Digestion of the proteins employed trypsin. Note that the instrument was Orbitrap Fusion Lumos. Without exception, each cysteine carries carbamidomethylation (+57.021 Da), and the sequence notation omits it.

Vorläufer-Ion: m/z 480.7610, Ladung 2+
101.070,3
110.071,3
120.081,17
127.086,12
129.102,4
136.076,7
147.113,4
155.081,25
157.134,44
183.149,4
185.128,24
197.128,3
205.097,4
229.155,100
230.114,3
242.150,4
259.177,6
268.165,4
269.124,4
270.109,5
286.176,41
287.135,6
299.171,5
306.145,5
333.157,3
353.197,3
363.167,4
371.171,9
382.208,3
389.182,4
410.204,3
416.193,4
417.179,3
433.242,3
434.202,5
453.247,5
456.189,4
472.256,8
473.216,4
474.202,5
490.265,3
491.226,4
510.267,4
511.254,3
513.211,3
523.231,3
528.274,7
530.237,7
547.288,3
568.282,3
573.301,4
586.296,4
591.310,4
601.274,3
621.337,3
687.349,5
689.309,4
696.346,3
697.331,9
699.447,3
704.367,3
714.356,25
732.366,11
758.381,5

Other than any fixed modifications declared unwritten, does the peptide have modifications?
The answer is no.

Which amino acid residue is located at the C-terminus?
Leucine or isoleucine, written L/I.

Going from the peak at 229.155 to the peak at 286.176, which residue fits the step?
The distance between the peaks is 57.021, which fits the residue mass of glycine (G), 57.021.

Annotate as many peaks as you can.
229.155: y2, 286.176: y3, 433.242: y4, 490.265: y5, 591.310: y6, 185.128: b2, 242.150: b3, 528.274: b6, 732.366: b8, 268.165: y3-H2O, 573.301: y6-H2O, 758.381: y8-H2O, 453.247: b5-H2O, 510.267: b6-H2O, 511.254: b6-NH3, 714.356: b8-H2O, 157.134: a2, 704.367: a8, 127.086: GP-CO internal, 155.081: GP internal, 205.097: GF internal, 230.114: QT internal, 269.124: GQT-H2O internal, 287.135: GQT internal, 299.171: LGQ internal, 306.145: TGF internal, 363.167: TGFG internal, 434.202: QTGF internal, 101.070: immonium Q, 120.081: immonium F

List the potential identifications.
ALGQTGFGPL
Confidence: very high, 99%

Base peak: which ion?
The signal at m/z 229.155 is annotated y2: the last 2 residues (PL), charge 1+.

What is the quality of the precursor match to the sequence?
Calculated m/z: 480.7611; error: -0.2 ppm.

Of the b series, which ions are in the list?
b2, b3, b6 and b8.